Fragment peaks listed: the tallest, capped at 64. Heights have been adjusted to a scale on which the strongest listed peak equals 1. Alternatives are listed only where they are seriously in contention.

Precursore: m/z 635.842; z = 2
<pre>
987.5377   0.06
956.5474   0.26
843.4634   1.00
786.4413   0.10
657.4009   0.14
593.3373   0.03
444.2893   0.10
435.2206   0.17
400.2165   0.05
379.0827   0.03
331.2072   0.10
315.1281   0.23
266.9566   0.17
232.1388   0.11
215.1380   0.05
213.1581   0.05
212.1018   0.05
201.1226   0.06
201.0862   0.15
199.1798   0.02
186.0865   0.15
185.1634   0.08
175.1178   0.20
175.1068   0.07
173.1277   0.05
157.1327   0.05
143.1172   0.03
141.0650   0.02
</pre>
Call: GGAEIGENVIVGR
Conf.: high, 99%
PTMs: none
Calculated mass: 1269.6677 Da
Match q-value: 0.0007
Peak annotations: 175.1178 [y1] | 232.1388 [y2] | 331.2072 [y3] | 444.2893 [y4] | 657.4009 [y6] | 786.4413 [y7] | 843.4634 [y8] | 956.5474 [y9] | 186.0865 [b3] | 315.1281 [b4] | 185.1634 [int VI-CO] | 201.0862 [int AE] | 213.1581 [int VI]

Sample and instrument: Ancient dental calculus from individuals of the western Eurasian steppe, from the Eneolithic to the Late Bronze Age, was analysed by shotgun palaeoproteomics. The aim was to detect dietary milk proteins and their animal source, and to test whether dairying began at the start of the Early Bronze Age. Each run is one individual's calculus extract. Sample details: organism: Homo sapiens; material: dental calculus (ancient). Digestion enzyme: trypsin. Instrument = Q Exactive HF.